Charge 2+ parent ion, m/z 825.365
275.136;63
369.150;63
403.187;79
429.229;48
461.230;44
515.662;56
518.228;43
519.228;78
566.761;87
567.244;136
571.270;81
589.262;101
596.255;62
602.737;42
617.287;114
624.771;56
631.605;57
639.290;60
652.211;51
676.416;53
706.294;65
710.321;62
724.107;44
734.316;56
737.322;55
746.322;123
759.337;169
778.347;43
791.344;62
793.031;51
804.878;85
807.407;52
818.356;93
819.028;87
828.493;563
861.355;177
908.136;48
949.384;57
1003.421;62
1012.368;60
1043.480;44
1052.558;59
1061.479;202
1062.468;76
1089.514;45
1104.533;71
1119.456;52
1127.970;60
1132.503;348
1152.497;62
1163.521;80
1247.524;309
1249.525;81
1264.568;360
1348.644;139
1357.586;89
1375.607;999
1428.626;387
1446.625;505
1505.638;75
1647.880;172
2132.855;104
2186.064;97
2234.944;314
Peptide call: FFGHGAEDSLADQAAN
Certainty: confident
Theoretical neutral mass: 1648.7118 Da
Cleavages seen: 9 of 15
Measured neutral mass: 1648.715 Da
Order taken from the database: F1-A6, S9-L10
Assignments: 1375.607 b_13 | 1446.625 b_14 | 1428.626 b_14-H2O | 1132.503 b_11 | 1247.524 b_12 | 1061.479 b_10 | 861.355 b_8 | 759.337 b_15++ | 746.322 b_7 | 617.287 b_6 | 589.262 y_6 | 1357.586 b_13-H2O | 566.761 b_11++ | 403.187 y_4 | 275.136 y_3 | 518.228 y_5

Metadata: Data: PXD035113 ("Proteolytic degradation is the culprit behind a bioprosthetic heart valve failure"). organism=Homo sapiens. Enzyme used for proteolysis: trypsin. MS used: maXis.